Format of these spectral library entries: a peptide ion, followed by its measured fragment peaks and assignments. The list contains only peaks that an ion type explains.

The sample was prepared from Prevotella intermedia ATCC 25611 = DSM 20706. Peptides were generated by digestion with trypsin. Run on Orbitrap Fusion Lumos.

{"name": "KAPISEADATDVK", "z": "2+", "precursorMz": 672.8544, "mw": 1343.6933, "peaks": [[129.102, 75.1, "y1-H2O"], [130.086, 6.3, "y1-NH3"], [147.113, 22.4, "y1"], [169.097, 6.1, "internal AP"], [183.149, 42.3, "internal PI-CO"], [200.140, 14.5, "b2"], [211.144, 24.4, "internal PI"], [246.182, 35.8, "y2"], [298.176, 6.6, "internal PIS"], [427.220, 6.9, "internal PISE"], [533.294, 17.6, "y5"], [573.289, 81.8, "y11^2"], [608.807, 18.8, "y12^2"], [613.283, 7.9, "internal PISEAD"], [648.320, 9.9, "y6"], [719.359, 19.9, "y7"], [848.403, 12.7, "y8"], [935.432, 100.0, "y9"], [1048.516, 23.0, "y10"], [1099.527, 28.1, "b11"], [1145.569, 70.5, "y11"], [1198.595, 6.4, "b12"], [1216.604, 22.7, "y12"]]}
Chance of being right: 0.99

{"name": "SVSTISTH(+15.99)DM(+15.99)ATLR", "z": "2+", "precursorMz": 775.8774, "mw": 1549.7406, "peaks": [[159.113, 67.8, "a2"], [175.119, 12.6, "y1"], [187.108, 56.3, "b2"], [274.140, 14.2, "b3"], [357.177, 73.9, "b4-H2O"], [375.187, 13.9, "b4"], [470.262, 18.5, "b5-H2O"], [532.245, 26.0, "y9^2"], [543.325, 21.9, "y5-CH4SO"], [556.789, 10.6, "y10-CH4SO^2"], [588.788, 15.0, "y10^2"], [607.318, 32.4, "y5"], [639.312, 20.1, "y11^2"], [650.828, 30.3, "y12-CH4SO^2"], [658.352, 27.5, "y6-CH4SO"], [682.828, 66.3, "y12^2"], [722.353, 21.1, "y6"], [743.879, 76.5, "precursor-CH4SO^2"], [811.407, 42.0, "y7-CH4SO"], [875.404, 43.2, "y7"], [912.454, 30.6, "y8-CH4SO"], [976.452, 32.3, "y8"], [999.485, 100.0, "y9-CH4SO"], [1063.484, 97.4, "y9"], [1112.567, 27.3, "y10-CH4SO"], [1176.567, 23.7, "y10"], [1213.622, 12.7, "y11-CH4SO"], [1300.651, 25.7, "y12-CH4SO"], [1364.648, 20.9, "y12"]]}
Chance of being right: 0.90

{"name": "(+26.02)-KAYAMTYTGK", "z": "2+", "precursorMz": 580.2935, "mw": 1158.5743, "peaks": [[84.080, 12.8, "imm(K-NH3)"], [127.123, 23.0, "a1"], [129.102, 27.7, "y1-H2O"], [130.086, 9.6, "y1-NH3"], [136.076, 27.1, "imm(Y)"], [147.113, 21.9, "y1"], [155.118, 40.5, "b1"], [186.124, 11.1, "y2-H2O"], [204.134, 51.9, "y2"], [209.128, 6.3, "b2-NH3"], [226.155, 13.7, "b2"], [305.182, 38.9, "y3"], [372.191, 5.0, "b3-NH3"], [443.229, 7.2, "b4-NH3"], [460.255, 9.2, "b4"], [468.246, 12.8, "y4"], [569.292, 13.9, "y5"], [571.288, 9.1, "precursor-H2O^2"], [571.781, 100.0, "precursor-NH3^2"], [574.269, 6.7, "b5-NH3"], [591.296, 9.8, "b5"], [674.332, 11.7, "b6-H2O"], [675.320, 15.6, "b6-NH3"], [692.343, 16.9, "b6"], [700.332, 12.9, "y6"], [771.369, 22.0, "y7"], [837.396, 5.7, "b7-H2O"], [855.404, 9.0, "b7"], [934.432, 46.5, "y8"], [1005.469, 26.3, "y9"]]}
Chance of being right: 0.90

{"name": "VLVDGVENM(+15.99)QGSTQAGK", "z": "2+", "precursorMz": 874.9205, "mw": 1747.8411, "peaks": [[101.071, 13.1, "imm(Q)"], [129.102, 14.5, "y1-H2O"], [185.165, 69.0, "a2"], [186.088, 16.3, "internal QG"], [204.134, 25.5, "y2"], [213.160, 100.0, "b2"], [272.124, 23.9, "internal VDG"], [275.172, 30.2, "y3"], [385.208, 16.0, "internal LVDG"], [386.203, 15.4, "y4-NH3"], [403.232, 13.3, "y4"], [484.278, 23.8, "b5"], [504.279, 15.7, "y5"], [591.308, 12.4, "y6"], [648.332, 51.1, "y7"], [759.369, 12.2, "y8-NH3"], [776.388, 14.4, "y8"], [973.469, 23.0, "b9"], [1037.468, 23.8, "y10"], [1102.513, 26.1, "y11-CH4SO"], [1149.476, 11.4, "y11-NH3"], [1166.509, 47.5, "y11"], [1258.609, 22.9, "y13-CH4SO"], [1265.583, 11.8, "y12"], [1322.597, 22.8, "y13"], [1373.624, 16.0, "y14-CH4SO"], [1437.628, 32.5, "y14"], [1472.703, 13.5, "y15-CH4SO"], [1536.701, 12.8, "y15"]]}
Chance of being right: 0.90